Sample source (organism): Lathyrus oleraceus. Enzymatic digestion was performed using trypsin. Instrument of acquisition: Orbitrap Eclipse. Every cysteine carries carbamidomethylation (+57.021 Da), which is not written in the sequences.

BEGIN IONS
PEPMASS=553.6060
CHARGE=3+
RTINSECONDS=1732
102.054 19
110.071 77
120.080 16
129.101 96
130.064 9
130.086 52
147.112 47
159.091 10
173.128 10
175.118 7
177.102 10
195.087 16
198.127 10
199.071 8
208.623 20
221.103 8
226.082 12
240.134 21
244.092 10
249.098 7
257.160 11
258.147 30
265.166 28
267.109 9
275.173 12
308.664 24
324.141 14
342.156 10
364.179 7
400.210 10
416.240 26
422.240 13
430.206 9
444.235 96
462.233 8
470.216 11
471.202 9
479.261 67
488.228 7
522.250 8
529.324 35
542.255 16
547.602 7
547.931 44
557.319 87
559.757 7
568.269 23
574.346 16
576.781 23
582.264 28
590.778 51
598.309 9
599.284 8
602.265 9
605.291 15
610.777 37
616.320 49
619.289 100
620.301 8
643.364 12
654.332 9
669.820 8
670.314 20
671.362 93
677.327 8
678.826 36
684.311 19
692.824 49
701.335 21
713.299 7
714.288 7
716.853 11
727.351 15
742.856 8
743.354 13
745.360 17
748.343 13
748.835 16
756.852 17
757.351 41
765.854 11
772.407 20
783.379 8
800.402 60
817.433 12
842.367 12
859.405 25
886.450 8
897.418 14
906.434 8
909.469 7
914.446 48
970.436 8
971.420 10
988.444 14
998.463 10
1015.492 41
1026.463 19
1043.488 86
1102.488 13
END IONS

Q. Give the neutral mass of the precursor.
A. It comes to 1657.796 Da, via (m/z − 1.00728) × 3.

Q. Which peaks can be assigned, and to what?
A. 147.112: y1, 275.173: y2, 422.240: y3, 479.261: y4, 240.134: y4²⁺, 616.320: y5, 308.664: y5²⁺, 745.360: y6, 859.405: y7, 430.206: y7²⁺, 988.444: y8, 1102.488: y9, 701.335: y11²⁺, 444.235: b3, 557.319: b4, 671.362: b5, 800.402: b6, 914.446: b7, 1043.488: b8, 522.250: b8²⁺, 590.778: b9²⁺, 619.289: b10²⁺, 692.824: b11²⁺, 756.852: b12²⁺, 129.101: y1-H2O, 130.086: y1-NH3, 257.160: y2-H2O, 258.147: y2-NH3, 462.233: y4-NH3, 727.351: y6-H2O, 364.179: y6-H2O²⁺, 970.436: y8-H2O, 971.420: y8-NH3, 742.856: y12-H2O²⁺, 654.332: b5-NH3, 783.379: b6-NH3, 897.418: b7-NH3, 1026.463: b8-NH3, 582.264: b9-NH3²⁺, 610.777: b10-NH3²⁺, 684.311: b11-NH3²⁺, 748.343: b12-NH3²⁺, 416.240: a3, 529.324: a4, 643.364: a5, 772.407: a6, 886.450: a7, 1015.492: a8, 547.602: prec-H2O³⁺, 547.931: prec-NH3³⁺, 195.087: HG internal, 226.082: NE-H2O internal, 244.092: NE internal, 249.098: EH-H2O internal, 267.109: EH internal, 342.156: HGF internal, 470.216: HGFQ internal, 471.202: EHGF internal, 102.054: imm. E, 110.071: imm. H, 120.080: imm. F, 159.091: imm. W, 743.354: y12-H2O²⁺ 13C

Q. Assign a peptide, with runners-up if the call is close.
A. RTWLNENEHGFQK (0.99)

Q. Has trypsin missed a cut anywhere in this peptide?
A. Count: 1. Location: after R1.

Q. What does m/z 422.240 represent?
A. m/z 422.240 is labelled y3, which refers to the last 3 residues (FQK), charge 1+.

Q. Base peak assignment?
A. The ion b10²⁺ accounts for m/z 619.289: the first 10 residues (RTWLNENEHG), charge 2+.

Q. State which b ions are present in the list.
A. b3, b4, b5, b6, b7, b8, b9, b10, b11 and b12.